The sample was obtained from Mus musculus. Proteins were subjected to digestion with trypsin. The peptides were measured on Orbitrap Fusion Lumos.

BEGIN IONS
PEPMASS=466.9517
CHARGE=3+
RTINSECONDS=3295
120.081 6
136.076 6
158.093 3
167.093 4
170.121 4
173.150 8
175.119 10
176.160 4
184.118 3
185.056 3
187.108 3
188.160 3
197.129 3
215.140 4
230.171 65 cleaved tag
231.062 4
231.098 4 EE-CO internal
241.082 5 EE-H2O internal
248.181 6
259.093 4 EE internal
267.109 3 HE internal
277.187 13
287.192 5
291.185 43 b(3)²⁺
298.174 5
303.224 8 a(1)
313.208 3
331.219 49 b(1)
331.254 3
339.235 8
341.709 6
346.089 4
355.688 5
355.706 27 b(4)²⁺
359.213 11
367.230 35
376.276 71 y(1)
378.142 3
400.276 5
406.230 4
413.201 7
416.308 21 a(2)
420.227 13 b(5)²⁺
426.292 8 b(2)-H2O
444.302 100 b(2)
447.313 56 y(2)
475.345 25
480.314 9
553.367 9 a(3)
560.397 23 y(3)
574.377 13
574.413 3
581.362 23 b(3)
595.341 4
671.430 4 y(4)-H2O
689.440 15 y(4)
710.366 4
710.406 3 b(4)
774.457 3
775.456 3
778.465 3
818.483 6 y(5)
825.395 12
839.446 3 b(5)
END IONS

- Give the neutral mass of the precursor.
  The m/z less the proton mass (1.00728), all multiplied by 3, is 1397.833 Da.

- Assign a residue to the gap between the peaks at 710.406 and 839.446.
  Spacing 129.040 -> glutamate (E), residue mass 129.043.

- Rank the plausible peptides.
  1) (+229.16)-TIHEELAK(+229.16): 0.99